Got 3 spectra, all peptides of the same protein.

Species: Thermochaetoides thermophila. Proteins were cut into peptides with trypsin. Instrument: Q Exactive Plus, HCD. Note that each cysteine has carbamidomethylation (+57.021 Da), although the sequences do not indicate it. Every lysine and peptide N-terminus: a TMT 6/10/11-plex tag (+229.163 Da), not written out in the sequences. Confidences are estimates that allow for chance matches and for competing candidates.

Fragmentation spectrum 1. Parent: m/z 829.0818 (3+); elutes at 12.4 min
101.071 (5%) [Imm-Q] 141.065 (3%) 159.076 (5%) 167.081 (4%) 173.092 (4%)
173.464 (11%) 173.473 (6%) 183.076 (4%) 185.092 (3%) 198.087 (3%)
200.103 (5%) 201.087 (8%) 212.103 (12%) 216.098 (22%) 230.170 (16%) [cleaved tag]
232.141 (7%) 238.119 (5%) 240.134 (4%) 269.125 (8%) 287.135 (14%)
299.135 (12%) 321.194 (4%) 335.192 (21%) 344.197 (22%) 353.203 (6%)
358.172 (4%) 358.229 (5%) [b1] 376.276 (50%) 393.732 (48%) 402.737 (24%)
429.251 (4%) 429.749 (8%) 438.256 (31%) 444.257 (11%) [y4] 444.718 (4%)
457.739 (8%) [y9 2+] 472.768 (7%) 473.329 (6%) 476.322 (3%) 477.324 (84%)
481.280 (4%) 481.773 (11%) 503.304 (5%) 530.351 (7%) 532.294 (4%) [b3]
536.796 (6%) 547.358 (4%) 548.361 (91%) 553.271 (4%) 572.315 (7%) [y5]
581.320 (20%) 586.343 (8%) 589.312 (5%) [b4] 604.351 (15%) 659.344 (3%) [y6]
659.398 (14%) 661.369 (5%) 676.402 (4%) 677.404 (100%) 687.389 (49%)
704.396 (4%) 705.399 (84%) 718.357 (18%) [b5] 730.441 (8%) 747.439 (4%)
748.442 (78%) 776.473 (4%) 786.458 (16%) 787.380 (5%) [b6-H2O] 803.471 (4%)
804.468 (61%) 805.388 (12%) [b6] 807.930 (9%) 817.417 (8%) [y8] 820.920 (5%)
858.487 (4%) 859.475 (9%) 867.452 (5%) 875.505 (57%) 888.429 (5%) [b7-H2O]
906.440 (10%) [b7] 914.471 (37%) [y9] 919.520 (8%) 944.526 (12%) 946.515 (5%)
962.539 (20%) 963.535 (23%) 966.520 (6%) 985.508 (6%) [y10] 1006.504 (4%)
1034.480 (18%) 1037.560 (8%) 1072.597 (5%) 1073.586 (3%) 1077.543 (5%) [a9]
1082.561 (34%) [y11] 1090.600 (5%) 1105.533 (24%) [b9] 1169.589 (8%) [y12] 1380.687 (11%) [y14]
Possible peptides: {"QSSGESTQAPNSPAPSASQPATR": 0.99}

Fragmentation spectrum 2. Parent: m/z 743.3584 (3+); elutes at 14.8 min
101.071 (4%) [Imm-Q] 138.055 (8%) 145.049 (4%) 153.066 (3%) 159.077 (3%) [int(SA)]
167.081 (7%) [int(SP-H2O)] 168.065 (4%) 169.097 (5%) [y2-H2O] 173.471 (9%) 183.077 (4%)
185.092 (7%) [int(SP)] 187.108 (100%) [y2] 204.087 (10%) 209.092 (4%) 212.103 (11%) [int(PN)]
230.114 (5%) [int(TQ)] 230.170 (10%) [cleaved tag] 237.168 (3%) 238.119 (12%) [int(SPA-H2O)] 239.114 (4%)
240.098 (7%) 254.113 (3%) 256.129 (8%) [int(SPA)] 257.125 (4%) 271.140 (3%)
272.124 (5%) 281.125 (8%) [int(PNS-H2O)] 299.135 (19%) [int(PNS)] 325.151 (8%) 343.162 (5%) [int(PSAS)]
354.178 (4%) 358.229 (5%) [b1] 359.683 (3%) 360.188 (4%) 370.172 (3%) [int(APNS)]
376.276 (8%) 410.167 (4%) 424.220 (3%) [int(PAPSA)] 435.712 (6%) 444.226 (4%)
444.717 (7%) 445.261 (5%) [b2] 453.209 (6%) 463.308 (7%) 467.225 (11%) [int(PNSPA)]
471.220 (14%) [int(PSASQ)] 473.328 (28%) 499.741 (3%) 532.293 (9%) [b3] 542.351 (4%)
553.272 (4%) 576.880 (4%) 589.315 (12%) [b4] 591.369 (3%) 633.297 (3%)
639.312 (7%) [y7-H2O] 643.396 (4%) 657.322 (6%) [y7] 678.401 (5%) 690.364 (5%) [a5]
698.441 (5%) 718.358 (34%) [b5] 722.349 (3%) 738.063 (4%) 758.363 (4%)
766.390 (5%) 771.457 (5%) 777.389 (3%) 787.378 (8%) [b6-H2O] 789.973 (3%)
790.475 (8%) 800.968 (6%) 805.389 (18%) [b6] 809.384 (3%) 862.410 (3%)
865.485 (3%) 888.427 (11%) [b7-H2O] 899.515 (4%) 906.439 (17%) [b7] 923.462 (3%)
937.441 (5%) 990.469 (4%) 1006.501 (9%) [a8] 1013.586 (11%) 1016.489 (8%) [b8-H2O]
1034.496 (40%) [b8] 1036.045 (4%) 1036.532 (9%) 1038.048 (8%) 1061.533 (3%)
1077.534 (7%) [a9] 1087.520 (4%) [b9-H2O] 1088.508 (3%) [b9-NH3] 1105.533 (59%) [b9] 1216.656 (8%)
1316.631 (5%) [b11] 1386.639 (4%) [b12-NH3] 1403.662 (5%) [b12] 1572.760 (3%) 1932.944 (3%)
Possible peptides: {"QSSGESTQAPNSPAPSASQPA": 0.99}

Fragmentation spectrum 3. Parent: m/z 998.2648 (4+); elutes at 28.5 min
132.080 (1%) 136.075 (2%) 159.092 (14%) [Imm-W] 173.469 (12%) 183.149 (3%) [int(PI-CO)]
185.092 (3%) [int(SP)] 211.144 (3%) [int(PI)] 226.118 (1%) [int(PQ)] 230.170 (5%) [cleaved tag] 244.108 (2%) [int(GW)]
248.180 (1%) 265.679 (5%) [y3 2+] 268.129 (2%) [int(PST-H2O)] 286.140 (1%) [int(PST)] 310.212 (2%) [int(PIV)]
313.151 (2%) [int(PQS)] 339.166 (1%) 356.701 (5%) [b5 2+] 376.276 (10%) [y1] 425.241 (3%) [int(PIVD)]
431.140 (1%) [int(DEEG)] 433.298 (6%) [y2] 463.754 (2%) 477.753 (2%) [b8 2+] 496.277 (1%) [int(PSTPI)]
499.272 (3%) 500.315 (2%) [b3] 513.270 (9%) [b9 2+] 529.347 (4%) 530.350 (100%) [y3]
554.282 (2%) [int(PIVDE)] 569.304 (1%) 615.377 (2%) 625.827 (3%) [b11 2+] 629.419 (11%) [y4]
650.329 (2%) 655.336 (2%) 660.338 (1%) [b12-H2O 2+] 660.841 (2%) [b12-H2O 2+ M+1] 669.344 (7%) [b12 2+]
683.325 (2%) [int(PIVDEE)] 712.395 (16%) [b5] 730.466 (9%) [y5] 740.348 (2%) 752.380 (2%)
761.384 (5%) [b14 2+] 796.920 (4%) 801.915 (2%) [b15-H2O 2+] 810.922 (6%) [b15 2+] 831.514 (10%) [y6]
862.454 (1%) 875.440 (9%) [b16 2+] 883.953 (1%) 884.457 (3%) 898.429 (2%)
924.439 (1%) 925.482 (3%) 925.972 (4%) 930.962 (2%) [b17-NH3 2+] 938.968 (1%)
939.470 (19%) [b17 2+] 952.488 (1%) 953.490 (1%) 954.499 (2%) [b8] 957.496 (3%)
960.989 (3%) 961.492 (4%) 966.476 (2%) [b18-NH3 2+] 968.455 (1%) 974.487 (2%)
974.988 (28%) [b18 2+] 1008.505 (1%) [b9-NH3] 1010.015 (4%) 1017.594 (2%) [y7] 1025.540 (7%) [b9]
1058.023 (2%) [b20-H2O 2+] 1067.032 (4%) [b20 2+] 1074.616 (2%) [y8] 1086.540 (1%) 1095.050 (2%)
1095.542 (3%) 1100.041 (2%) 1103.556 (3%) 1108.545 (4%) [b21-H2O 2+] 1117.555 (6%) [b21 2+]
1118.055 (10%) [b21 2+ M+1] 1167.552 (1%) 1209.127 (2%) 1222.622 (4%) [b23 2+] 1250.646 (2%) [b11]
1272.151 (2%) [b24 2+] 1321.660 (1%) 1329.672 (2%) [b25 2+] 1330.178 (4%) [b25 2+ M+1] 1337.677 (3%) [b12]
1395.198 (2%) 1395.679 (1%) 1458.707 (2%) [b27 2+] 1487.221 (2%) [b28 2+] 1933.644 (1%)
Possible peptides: {"GGRPN[Deamidated]GNAAPQSPSVEQAPSTPIVDEEGWTTVPGK": 0.98}

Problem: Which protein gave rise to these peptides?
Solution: Translation initiation factor 4B-like protein (CTHT_0026950, G0S6U9, Chaetomium thermophilum).

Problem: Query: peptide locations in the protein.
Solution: QSSGESTQAPNSPAPSASQPA (284-304), QSSGESTQAPNSPAPSASQPATR (284-306), GGRPNGNAAPQSPSVEQAPSTPIVDEEGWTTVPGK (480-514).

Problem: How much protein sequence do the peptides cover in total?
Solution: 58 of its 526 residues (11%).